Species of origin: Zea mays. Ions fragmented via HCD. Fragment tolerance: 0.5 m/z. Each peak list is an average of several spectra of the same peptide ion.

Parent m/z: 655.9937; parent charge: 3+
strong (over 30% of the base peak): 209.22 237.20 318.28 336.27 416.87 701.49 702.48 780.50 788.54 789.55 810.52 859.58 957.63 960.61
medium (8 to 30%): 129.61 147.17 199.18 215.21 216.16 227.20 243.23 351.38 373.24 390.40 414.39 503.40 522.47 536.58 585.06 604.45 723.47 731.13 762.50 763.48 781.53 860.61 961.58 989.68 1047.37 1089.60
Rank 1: HVVWSNGPETASPTLQDK (0.99)
Modified residues: none
Theoretical neutral mass: 1964.9592 Da
Cleavages seen: 14 of 17
Residues whose order the peaks leave open: H1-V2, S5-N6, Q16-D17
Assignments: 147.17 = y1 | 209.22 = a2 | 237.20 = b2 | 318.28 = b3-H2O | 336.27 = b3 | 351.38 = y6²⁺ | 373.24 = y3-NH3 | 390.40 = y3 | 503.40 = y4 | 522.47 = b4 | 536.58 = y10-H2O²⁺ | 585.06 = y11-H2O²⁺ | 604.45 = y5 | 701.49 = y6 | 702.48 = y6+i | 723.47 = b6 | 762.50 = b7-H2O | 763.48 = b7-NH3 | 780.50 = b7 | 781.53 = b7+i | 788.54 = y7 | 789.55 = y7+i | 859.58 = y8 | 860.61 = y8+i | 960.61 = y9 | 961.58 = y9+i | 1089.60 = y10